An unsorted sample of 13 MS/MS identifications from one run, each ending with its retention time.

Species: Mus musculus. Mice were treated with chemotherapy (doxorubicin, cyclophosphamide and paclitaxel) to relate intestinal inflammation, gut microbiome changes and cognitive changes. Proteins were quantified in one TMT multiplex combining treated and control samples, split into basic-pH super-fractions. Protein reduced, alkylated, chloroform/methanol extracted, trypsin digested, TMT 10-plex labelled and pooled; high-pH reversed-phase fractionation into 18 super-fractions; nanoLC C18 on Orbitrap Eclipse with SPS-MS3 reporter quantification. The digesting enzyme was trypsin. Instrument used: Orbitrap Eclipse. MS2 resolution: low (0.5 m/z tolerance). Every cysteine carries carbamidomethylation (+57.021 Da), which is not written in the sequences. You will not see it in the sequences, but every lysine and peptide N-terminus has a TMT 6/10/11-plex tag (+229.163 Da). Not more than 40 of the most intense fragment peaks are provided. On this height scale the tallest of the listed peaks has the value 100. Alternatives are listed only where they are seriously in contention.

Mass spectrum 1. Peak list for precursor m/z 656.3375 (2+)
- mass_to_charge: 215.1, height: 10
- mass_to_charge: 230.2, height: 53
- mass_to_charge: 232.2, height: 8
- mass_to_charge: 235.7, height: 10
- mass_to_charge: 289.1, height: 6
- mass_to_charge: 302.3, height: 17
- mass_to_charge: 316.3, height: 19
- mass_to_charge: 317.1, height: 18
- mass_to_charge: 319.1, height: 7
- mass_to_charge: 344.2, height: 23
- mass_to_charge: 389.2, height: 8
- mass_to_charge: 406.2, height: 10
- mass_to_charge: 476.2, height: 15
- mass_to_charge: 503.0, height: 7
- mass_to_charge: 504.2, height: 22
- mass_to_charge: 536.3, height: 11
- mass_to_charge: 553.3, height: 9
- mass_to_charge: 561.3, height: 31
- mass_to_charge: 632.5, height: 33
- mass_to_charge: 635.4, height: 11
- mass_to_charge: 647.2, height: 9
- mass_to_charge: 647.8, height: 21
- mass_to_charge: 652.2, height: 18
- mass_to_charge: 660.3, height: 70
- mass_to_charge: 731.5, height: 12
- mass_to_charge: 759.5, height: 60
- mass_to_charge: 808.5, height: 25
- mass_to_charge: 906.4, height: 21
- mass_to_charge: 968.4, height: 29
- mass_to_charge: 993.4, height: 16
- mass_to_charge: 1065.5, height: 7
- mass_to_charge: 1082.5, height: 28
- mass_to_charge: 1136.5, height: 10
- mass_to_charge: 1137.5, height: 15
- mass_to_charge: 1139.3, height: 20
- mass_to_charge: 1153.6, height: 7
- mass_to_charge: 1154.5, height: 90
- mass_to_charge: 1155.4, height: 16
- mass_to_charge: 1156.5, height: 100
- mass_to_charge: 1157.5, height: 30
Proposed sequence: NCGVVFSSGR (very strong, 99%)
What each peak is: y2+ = 232.2 | y3+ = 319.1 | y4+ = 406.2 | y5+ = 553.3 | y6+ = 652.2 | y8+ = 808.5 | y9+ = 968.4 | b1+ = 344.2 | b2+ = 504.2 | b3+ = 561.3 | b4+ = 660.3 | b5+ = 759.5 | b6+ = 906.4 | b7+ = 993.4 | b9+ = 1137.5 | y2-NH3+ = 215.1 | y4-NH3+ = 389.2 | y5-NH3+ = 536.3 | y6-NH3+ = 635.4 | a1+ = 316.3 | a2+ = 476.2 | precursor-H2O++ = 647.2
Eluted at 21.1 min

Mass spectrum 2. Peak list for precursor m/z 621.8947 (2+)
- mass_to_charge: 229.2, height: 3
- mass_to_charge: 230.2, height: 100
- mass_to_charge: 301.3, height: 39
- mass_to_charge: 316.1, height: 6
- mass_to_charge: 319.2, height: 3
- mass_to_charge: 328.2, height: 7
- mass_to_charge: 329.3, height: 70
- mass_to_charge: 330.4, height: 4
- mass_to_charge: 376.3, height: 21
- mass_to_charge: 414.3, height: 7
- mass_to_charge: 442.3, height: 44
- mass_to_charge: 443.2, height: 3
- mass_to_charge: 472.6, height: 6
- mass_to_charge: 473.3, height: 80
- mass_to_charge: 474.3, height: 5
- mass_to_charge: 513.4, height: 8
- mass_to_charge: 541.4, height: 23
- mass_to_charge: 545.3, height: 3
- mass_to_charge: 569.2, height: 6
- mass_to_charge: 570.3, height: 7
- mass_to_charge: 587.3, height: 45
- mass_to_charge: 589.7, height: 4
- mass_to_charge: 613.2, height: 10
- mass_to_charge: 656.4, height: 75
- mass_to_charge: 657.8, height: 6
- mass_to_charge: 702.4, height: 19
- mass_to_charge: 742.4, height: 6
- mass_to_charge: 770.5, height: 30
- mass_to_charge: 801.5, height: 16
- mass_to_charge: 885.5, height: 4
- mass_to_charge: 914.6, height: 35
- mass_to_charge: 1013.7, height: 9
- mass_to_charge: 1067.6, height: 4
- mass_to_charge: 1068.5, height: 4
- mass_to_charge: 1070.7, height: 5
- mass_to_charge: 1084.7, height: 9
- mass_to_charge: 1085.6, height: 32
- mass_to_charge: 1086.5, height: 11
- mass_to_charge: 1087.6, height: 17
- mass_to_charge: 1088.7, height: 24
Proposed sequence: VLVDNPK (very strong, 99%)
What each peak is: y1+ = 376.3 | y2+ = 473.3 | y3+ = 587.3 | y4+ = 702.4 | y5+ = 801.5 | y6+ = 914.6 | b1+ = 329.3 | b2+ = 442.3 | b3+ = 541.4 | b4+ = 656.4 | b5+ = 770.5 | a1+ = 301.3 | a2+ = 414.3 | a3+ = 513.4 | a5+ = 742.4 | precursor-H2O++ = 613.2 | b2+ isotope = 443.2 | y2+ isotope = 474.3
Eluted at 25.9 min

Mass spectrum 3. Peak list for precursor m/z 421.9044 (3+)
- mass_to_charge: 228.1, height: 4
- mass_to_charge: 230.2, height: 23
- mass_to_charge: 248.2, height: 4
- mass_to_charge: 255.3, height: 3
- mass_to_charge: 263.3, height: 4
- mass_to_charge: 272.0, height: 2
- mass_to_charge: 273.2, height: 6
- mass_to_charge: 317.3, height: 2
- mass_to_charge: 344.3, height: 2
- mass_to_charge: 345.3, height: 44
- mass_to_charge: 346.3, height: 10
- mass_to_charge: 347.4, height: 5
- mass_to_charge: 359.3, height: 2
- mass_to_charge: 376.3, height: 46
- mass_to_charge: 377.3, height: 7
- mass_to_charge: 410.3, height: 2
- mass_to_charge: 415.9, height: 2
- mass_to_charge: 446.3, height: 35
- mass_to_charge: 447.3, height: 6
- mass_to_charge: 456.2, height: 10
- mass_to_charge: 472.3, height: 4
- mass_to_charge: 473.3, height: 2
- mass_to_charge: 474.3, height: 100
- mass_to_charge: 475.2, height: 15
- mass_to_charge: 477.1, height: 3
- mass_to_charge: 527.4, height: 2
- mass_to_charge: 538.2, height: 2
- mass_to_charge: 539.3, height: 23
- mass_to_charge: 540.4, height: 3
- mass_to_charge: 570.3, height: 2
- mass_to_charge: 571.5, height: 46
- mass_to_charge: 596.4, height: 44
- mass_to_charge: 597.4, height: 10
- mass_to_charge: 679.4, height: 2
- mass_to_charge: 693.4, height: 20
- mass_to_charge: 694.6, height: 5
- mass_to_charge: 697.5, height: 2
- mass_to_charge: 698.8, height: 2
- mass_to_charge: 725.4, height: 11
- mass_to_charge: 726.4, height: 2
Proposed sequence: DEPPGYK (very strong, 99%)
What each peak is: y1+ = 376.3 | y2+ = 539.3 | y3+ = 596.4 | y4+ = 693.4 | b1+ = 345.3 | b2+ = 474.3 | b3+ = 571.5 | b5+ = 725.4 | y1-NH3+ = 359.3 | a1+ = 317.3 | a2+ = 446.3 | y1+ isotope = 377.3 | b2+ isotope = 475.2 | y2+ isotope = 540.4 | y3+ isotope = 597.4 | y4+ isotope = 694.6 | b5+ isotope = 726.4
Eluted at 17.9 min

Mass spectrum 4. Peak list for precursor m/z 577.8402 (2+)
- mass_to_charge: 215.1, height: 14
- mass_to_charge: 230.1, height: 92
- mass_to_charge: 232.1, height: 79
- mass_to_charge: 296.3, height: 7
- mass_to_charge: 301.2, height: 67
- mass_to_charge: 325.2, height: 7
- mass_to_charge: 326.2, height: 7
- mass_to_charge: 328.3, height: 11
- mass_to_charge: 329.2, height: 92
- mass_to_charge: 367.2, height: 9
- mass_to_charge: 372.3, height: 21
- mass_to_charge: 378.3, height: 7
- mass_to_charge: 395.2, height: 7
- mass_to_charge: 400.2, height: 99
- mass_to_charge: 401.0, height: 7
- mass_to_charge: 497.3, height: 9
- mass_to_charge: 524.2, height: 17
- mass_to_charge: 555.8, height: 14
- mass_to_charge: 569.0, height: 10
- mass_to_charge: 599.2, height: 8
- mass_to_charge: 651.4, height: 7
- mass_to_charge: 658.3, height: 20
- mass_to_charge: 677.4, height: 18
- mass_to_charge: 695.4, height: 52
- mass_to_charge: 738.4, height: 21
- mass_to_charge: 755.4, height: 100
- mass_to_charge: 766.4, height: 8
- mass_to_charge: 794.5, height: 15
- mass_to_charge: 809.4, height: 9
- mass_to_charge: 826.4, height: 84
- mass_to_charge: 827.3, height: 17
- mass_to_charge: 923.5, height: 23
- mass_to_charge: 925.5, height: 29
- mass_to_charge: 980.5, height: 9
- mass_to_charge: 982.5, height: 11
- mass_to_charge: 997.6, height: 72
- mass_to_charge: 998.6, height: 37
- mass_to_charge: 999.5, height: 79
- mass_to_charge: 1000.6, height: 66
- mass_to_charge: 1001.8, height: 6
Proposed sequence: VAPPTVEGR (very strong, 99%)
What each peak is: y2+ = 232.1 | y6+ = 658.3 | y7+ = 755.4 | y7++ = 378.3 | y8+ = 826.4 | b1+ = 329.2 | b2+ = 400.2 | b3+ = 497.3 | b5+ = 695.4 | b6+ = 794.5 | b7+ = 923.5 | b8+ = 980.5 | y2-NH3+ = 215.1 | y7-NH3+ = 738.4 | y8-NH3+ = 809.4 | b5-H2O+ = 677.4 | a1+ = 301.2 | a2+ = 372.3 | a6+ = 766.4 | precursor-H2O++ = 569.0 | y8+ isotope = 827.3
Eluted at 19.8 min

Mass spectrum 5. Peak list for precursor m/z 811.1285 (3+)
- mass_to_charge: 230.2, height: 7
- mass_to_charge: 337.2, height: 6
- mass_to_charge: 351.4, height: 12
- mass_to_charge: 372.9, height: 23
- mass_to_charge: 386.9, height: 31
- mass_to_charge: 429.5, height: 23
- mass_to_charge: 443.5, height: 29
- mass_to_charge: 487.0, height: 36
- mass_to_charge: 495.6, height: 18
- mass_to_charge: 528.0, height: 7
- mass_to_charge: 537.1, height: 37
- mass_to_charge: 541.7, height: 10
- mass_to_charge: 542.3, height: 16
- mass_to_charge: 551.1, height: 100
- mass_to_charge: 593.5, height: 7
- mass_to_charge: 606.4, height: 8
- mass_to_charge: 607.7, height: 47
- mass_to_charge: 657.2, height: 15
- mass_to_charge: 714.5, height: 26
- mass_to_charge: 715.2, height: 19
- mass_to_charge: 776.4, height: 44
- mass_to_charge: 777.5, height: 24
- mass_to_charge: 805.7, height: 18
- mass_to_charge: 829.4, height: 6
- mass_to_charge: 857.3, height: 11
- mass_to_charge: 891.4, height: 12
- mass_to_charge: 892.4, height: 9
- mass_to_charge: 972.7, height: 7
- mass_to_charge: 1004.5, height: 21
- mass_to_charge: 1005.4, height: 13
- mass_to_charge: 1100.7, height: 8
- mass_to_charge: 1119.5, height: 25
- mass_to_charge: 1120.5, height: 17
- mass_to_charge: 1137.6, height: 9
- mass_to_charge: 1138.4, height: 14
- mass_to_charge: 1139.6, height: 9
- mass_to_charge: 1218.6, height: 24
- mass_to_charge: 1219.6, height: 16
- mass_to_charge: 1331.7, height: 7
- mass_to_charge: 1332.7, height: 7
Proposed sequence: KNALSQIVDIDGIWSGTR (very strong, 99%)
What each peak is: y5+ = 606.4 | y7+ = 776.4 | y8+ = 891.4 | y9+ = 1004.5 | y10+ = 1119.5 | y11+ = 1218.6 | y12+ = 1331.7 | b2++ = 351.4 | b3++ = 386.9 | b4++ = 443.5 | b5+ = 972.7 | b5++ = 487.0 | b6+ = 1100.7 | b6++ = 551.1 | b7++ = 607.7 | b8++ = 657.2 | b9++ = 714.5 | y7+ isotope = 777.5 | y8+ isotope = 892.4 | y9+ isotope = 1005.4 | y10+ isotope = 1120.5 | y11+ isotope = 1219.6
Eluted at 55.5 min

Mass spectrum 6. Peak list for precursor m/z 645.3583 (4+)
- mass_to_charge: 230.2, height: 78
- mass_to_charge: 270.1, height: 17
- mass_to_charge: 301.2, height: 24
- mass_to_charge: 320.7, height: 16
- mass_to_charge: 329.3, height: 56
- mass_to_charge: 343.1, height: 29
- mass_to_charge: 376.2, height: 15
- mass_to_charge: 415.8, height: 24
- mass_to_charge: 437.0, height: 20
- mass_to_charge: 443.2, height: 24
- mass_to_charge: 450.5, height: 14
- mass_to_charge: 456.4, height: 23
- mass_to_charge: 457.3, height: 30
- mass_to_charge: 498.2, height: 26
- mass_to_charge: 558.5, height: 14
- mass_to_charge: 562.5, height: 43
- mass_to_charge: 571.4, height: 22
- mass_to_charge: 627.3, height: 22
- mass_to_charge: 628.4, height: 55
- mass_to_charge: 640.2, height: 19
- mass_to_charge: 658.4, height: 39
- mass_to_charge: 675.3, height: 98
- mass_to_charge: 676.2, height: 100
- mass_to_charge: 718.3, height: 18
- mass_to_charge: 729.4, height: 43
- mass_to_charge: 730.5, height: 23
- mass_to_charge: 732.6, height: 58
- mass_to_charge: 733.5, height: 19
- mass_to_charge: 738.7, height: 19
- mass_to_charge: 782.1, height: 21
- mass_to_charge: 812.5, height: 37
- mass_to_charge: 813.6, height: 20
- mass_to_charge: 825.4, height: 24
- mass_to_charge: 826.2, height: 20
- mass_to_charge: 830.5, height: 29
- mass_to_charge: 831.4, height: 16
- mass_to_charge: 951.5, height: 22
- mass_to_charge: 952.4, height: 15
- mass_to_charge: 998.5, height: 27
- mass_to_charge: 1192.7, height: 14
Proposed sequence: VQNSATVSVNPEETCKK (very strong, 99%)
What each peak is: y1+ = 376.2 | y5++ = 562.5 | y6++ = 627.3 | y7++ = 675.3 | y8++ = 732.6 | y9++ = 782.1 | y10++ = 825.4 | b1+ = 329.3 | b2+ = 457.3 | b3+ = 571.4 | b4+ = 658.4 | b5+ = 729.4 | b6+ = 830.5 | b6++ = 415.8 | b9++ = 558.5 | b6-H2O+ = 812.5 | b8-H2O+ = 998.5 | a1+ = 301.2 | b5+ isotope = 730.5 | b6-H2O+ isotope = 813.6 | b6+ isotope = 831.4
Eluted at 24.8 min

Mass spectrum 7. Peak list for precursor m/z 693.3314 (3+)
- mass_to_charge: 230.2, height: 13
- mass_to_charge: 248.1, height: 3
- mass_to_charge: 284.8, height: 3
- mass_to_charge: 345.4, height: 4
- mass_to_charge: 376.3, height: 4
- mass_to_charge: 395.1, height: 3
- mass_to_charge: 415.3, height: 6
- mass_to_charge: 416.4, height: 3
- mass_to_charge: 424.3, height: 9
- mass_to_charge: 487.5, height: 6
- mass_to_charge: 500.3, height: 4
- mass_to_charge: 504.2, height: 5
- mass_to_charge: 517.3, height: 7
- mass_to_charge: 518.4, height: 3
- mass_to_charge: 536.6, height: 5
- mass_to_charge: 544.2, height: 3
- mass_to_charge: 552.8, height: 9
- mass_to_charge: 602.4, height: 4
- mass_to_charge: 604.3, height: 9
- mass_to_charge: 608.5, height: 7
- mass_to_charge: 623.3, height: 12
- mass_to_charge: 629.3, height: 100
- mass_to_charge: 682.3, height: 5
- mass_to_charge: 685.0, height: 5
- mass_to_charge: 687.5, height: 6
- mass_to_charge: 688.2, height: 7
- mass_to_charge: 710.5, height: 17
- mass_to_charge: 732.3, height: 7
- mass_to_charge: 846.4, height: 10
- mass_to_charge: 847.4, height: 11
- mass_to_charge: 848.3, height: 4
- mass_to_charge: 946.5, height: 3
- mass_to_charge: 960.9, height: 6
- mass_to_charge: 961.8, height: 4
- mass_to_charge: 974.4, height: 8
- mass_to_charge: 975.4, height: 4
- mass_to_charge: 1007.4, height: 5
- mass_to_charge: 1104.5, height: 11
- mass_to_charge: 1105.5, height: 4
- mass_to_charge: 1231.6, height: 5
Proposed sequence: DATSQNQPCHSSCK (very strong, 99%)
What each peak is: y1+ = 376.3 | y3+ = 623.3 | y4+ = 710.5 | y5+ = 847.4 | y5++ = 424.3 | y6+ = 1007.4 | y6++ = 504.2 | y7+ = 1104.5 | y7++ = 552.8 | b3+ = 517.3 | b4+ = 604.3 | b5+ = 732.3 | b6+ = 846.4 | b7+ = 974.4 | b9+ = 1231.6 | b10++ = 685.0 | y5+ isotope = 848.3 | b7+ isotope = 975.4 | y7+ isotope = 1105.5
Eluted at 9.9 min

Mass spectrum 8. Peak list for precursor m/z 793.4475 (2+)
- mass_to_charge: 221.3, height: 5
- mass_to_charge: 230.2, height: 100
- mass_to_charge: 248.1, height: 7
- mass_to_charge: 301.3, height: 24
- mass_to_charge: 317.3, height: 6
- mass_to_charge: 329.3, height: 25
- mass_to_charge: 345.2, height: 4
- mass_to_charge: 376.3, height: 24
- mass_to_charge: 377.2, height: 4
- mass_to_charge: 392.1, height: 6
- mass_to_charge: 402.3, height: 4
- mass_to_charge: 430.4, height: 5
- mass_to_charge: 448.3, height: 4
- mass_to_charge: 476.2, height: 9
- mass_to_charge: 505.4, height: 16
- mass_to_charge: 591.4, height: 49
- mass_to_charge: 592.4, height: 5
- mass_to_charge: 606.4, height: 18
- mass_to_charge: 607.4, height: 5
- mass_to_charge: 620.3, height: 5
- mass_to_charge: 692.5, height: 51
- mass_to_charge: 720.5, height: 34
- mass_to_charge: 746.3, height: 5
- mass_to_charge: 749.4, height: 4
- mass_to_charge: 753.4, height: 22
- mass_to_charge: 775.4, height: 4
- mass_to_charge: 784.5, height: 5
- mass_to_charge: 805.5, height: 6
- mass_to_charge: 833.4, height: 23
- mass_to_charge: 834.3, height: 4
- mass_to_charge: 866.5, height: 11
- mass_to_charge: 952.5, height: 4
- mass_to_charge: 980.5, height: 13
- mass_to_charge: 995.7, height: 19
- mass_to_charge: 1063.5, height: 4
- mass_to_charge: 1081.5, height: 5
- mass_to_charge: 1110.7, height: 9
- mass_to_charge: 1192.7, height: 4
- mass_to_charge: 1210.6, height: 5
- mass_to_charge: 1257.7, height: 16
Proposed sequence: VFDELFTEK (very strong, 99%)
What each peak is: y1+ = 376.3 | y2+ = 505.4 | y3+ = 606.4 | y4+ = 753.4 | y5+ = 866.5 | y6+ = 995.7 | y7+ = 1110.7 | y8+ = 1257.7 | b1+ = 329.3 | b2+ = 476.2 | b3+ = 591.4 | b4+ = 720.5 | b5+ = 833.4 | b6+ = 980.5 | b7+ = 1081.5 | b8+ = 1210.6 | y8-H2O++ = 620.3 | b7-H2O+ = 1063.5 | b8-H2O+ = 1192.7 | a1+ = 301.3 | a2+ = 448.3 | a4+ = 692.5 | a5+ = 805.5 | a6+ = 952.5 | precursor-H2O++ = 784.5 | y1+ isotope = 377.2 | b3+ isotope = 592.4 | y3+ isotope = 607.4 | b5+ isotope = 834.3
Eluted at 54.5 min

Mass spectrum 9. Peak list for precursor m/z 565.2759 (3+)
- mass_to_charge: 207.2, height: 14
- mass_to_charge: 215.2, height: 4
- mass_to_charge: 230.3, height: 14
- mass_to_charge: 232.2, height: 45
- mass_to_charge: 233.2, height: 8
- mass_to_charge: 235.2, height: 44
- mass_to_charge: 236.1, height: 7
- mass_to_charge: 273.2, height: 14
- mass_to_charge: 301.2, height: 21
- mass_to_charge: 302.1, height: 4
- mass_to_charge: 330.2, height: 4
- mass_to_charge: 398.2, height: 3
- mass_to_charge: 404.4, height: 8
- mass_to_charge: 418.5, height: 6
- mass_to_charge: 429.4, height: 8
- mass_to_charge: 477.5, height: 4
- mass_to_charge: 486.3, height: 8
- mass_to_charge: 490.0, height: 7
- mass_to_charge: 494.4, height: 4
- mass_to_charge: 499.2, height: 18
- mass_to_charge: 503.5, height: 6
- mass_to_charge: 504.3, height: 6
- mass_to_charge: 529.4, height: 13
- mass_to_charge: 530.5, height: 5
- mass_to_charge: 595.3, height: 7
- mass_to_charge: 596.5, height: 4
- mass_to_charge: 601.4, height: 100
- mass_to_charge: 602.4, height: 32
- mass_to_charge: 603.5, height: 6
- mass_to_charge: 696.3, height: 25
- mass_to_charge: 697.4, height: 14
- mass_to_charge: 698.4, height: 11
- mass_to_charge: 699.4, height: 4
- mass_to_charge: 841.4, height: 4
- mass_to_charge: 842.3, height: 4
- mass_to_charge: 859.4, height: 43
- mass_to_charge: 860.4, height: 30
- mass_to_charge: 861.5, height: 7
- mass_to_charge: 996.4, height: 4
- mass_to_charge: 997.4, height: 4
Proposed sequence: AQGDPHYTTFDGR (very strong, 99%)
What each peak is: y2+ = 232.2 | y5+ = 595.3 | y6+ = 696.3 | y7+ = 859.4 | y8+ = 996.4 | y8++ = 499.2 | b1+ = 301.2 | b2+ = 429.4 | b3+ = 486.3 | b4+ = 601.4 | b6++ = 418.5 | y3-NH3+ = 330.2 | y7-H2O+ = 841.4 | y7-NH3+ = 842.3 | a1+ = 273.2 | b4+ isotope = 602.4 | y7+ isotope = 860.4
Eluted at 18.1 min

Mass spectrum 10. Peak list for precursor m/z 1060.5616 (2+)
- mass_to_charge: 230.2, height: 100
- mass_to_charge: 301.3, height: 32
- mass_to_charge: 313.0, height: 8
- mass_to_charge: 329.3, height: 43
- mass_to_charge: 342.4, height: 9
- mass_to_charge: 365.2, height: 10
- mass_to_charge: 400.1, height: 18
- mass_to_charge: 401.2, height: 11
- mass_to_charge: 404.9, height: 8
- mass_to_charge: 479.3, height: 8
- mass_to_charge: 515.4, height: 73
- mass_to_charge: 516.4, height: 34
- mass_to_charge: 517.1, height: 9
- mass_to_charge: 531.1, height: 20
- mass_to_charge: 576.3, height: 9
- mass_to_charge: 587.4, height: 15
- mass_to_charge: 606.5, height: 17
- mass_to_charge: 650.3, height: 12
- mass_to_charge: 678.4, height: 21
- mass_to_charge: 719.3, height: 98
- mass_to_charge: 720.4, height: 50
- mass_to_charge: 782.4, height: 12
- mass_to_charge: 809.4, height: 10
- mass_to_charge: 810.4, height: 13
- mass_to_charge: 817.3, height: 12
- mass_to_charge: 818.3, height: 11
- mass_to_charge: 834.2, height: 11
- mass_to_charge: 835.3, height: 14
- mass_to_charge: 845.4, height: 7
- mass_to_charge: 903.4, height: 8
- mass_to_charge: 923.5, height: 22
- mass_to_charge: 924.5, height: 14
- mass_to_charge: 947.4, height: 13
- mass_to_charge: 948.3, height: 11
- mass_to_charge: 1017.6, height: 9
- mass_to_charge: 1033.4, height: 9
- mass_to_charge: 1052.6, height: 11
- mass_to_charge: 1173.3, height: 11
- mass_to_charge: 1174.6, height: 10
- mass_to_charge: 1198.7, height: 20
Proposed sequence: VADYMNHLIDIGVAGFR (very strong, 99%)
What each peak is: y6+ = 606.5 | y7+ = 719.3 | y9+ = 947.4 | y10++ = 531.1 | b1+ = 329.3 | b2+ = 400.1 | b3+ = 515.4 | b4+ = 678.4 | b5+ = 809.4 | b6+ = 923.5 | b8++ = 587.4 | a1+ = 301.3 | a4+ = 650.3 | b3+ isotope = 516.4 | y7+ isotope = 720.4 | b6+ isotope = 924.5
Eluted at 62.8 min

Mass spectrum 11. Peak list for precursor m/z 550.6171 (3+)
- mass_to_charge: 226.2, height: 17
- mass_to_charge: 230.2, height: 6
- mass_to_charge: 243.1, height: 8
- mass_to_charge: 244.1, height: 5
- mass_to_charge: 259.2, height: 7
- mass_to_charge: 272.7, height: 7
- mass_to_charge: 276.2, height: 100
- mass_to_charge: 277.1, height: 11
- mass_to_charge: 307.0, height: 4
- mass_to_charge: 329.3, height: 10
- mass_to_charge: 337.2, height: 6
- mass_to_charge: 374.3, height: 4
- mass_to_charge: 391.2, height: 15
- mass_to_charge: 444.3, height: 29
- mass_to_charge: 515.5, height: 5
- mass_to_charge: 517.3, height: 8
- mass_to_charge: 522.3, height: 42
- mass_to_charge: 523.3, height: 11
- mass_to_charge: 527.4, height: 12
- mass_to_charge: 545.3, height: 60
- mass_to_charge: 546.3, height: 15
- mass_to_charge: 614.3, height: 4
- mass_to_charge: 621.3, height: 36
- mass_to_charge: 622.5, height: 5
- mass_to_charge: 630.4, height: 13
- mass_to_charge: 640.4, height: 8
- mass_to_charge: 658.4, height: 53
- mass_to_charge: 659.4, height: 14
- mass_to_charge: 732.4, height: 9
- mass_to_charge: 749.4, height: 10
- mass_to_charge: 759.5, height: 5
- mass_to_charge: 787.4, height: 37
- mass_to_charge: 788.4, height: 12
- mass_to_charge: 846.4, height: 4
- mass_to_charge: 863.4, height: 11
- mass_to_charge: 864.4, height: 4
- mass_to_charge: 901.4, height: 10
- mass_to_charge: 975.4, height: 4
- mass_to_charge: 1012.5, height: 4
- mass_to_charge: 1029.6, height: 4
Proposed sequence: VDTLENQVMDTR (very strong, 99%)
What each peak is: y2+ = 276.2 | y3+ = 391.2 | y4+ = 522.3 | y5+ = 621.3 | y6+ = 749.4 | y7+ = 863.4 | b1+ = 329.3 | b2+ = 444.3 | b3+ = 545.3 | b4+ = 658.4 | b5+ = 787.4 | b6+ = 901.4 | b7+ = 1029.6 | b7++ = 515.5 | y2-NH3+ = 259.2 | y7-NH3+ = 846.4 | y8-NH3+ = 975.4 | b3-H2O+ = 527.4 | b4-H2O+ = 640.4 | b7-NH3+ = 1012.5 | a3+ = 517.3 | a5+ = 759.5 | b9++ or a4+ = 630.4 | y4+ isotope = 523.3 | b3+ isotope = 546.3 | y5+ isotope = 622.5 | b4+ isotope = 659.4 | b5+ isotope = 788.4 | y7+ isotope = 864.4
Eluted at 38.5 min

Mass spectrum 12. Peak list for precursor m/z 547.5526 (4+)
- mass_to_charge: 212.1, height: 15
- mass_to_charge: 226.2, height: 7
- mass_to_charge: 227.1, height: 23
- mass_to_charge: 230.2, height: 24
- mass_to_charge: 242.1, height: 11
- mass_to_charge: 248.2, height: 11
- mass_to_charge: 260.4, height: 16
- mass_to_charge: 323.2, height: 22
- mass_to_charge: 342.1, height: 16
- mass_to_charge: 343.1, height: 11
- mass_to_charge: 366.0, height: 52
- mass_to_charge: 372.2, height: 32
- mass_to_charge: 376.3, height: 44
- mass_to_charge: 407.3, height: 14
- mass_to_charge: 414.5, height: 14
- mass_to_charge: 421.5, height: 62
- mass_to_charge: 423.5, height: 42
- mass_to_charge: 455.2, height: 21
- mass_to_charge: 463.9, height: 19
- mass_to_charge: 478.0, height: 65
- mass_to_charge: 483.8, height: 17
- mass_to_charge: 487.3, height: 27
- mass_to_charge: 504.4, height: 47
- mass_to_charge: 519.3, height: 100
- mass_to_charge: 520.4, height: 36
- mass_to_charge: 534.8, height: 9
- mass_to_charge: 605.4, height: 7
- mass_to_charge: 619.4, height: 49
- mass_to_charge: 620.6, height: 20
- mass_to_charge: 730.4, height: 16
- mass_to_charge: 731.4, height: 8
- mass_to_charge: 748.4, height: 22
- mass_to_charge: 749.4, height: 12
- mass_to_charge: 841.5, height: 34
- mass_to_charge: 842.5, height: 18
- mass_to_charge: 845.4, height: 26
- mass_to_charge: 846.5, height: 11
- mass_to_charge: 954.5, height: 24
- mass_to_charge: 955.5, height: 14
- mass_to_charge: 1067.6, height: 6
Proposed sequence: AAM[Oxidation]PPQIIQFPEDQK (very strong, 99%)
What each peak is: y1+ = 376.3 | y2+ = 504.4 | y3+ = 619.4 | y4+ = 748.4 | y5+ = 845.4 | y5++ = 423.5 | b2+ = 372.2 | b3+ = 519.3 | b6+ = 841.5 | b7+ = 954.5 | b7++ = 478.0 | b8+ = 1067.6 | b8++ = 534.8 | y2-NH3+ = 487.3 | y4-H2O+ = 730.4 | b3+ isotope = 520.4 | y4+ isotope = 749.4 | y5+ isotope = 846.5 | b7+ isotope = 955.5
Eluted at 42.3 min

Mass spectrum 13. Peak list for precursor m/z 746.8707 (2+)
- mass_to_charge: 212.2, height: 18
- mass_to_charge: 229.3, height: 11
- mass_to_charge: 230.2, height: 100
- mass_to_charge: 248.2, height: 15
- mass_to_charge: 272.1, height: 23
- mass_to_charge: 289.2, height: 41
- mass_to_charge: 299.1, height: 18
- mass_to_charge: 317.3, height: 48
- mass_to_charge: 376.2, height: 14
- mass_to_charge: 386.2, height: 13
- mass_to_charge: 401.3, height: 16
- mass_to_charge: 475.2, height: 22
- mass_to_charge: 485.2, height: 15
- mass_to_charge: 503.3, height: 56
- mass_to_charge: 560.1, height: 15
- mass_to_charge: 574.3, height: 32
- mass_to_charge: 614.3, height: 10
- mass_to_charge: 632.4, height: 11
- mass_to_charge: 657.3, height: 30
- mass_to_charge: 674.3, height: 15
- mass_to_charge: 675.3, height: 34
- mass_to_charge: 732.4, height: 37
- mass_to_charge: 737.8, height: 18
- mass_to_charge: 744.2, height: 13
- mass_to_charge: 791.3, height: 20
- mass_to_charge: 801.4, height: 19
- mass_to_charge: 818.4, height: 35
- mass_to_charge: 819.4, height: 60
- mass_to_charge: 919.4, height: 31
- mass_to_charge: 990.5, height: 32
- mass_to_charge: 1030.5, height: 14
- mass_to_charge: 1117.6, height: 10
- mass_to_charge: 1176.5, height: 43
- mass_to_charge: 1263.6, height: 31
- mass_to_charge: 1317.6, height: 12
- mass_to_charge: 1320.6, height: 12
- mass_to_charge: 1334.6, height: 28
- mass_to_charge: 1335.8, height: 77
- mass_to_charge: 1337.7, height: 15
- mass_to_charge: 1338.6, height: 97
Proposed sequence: SWATGSPNSSNR (very strong, 99%)
What each peak is: y3+ = 376.2 | y6+ = 674.3 | y8+ = 818.4 | y9+ = 919.4 | y10+ = 990.5 | y11+ = 1176.5 | b1+ = 317.3 | b2+ = 503.3 | b3+ = 574.3 | b4+ = 675.3 | b5+ = 732.4 | b6+ = 819.4 | b8+ = 1030.5 | b9+ = 1117.6 | y2-NH3+ = 272.1 | b2-H2O+ = 485.2 | b6-H2O+ = 801.4 | a2+ = 475.2 | y2+ or a1+ = 289.2 | b4-H2O+ or y6-NH3+ = 657.3 | precursor-H2O++ = 737.8
Eluted at 16.9 min